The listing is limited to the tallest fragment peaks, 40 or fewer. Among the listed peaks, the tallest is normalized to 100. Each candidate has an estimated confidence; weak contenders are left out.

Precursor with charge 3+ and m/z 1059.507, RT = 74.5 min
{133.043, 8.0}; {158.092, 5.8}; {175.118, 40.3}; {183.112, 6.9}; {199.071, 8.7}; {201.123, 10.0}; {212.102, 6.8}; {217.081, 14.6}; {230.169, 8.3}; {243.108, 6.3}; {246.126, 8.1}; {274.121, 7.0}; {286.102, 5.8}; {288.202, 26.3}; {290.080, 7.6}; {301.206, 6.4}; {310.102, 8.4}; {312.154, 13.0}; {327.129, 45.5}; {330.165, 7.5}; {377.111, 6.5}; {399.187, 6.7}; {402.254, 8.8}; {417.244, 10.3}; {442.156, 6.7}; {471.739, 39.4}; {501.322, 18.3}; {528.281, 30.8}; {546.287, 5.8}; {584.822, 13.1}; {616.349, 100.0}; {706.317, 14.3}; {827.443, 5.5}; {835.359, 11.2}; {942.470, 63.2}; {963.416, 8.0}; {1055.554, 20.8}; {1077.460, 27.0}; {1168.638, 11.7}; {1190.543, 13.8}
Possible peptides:
#1 [+229.1629]-ATVDPNDILSELSEC[+57.0215]LINQEC[+57.0215]EEIR - near certain, 99%
Modified residues: a TMT 6/10/11-plex tag on the N-terminus, carbamidomethylation on C15 and carbamidomethylation on C21; Elemental formula: C129[13C]4H219N34[15N]O50S2; Calculated mass: 3175.5216 Da; Intensity explained: 89%; Taxon: Mus musculus; Observed mass: 3175.499 Da; Residues whose order the peaks leave open: P5-N6, S10-L16
Fragment annotation:
{133.043, 8.0} immonium C(cam); {158.092, 5.8} y1-NH3; {175.118, 40.3} y1; {183.112, 6.9} int(TV-H2O); {199.071, 8.7} int(SE-H2O); {201.123, 10.0} int(TV); {212.102, 6.8} int(PN); {217.081, 14.6} int(SE); {230.169, 8.3} whole tag; {243.108, 6.3} int(NQ); {246.126, 8.1} int(C[+57.0215]L-CO); {274.121, 7.0} int(C[+57.0215]L); {286.102, 5.8} unassigned; {288.202, 26.3} y2; {290.080, 7.6} int(EC[+57.0215]); {301.206, 6.4} b1; {310.102, 8.4} unassigned; {312.154, 13.0} int(VDP); {327.129, 45.5} int(DPN); {330.165, 7.5} int(LSE); {377.111, 6.5} int(SEC[+57.0215]); {399.187, 6.7} unassigned; {402.254, 8.8} b2; {417.244, 10.3} y3; {442.156, 6.7} int(DPND); {471.739, 39.4} unassigned; {501.322, 18.3} b3; {528.281, 30.8} y4-H2O; {546.287, 5.8} y4; {584.822, 13.1} unassigned; {616.349, 100.0} b4; {706.317, 14.3} y5; {827.443, 5.5} b6; {835.359, 11.2} y6; {942.470, 63.2} b7; {963.416, 8.0} y7; {1055.554, 20.8} b8; {1077.460, 27.0} y8; {1168.638, 11.7} b9; {1190.543, 13.8} y9

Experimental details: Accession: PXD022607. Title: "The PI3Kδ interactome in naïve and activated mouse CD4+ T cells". organism=Mus musculus. Recorded for this sample: material: CD4+ T cell blasts; extract: streptavidin affinity purification; mixed: p110δ-AviTag vs control pull-down, unstimulated vs TCR-stimulated. Proteolysis: trypsin. MS/MS on Q Exactive Plus, fragmentation by HCD.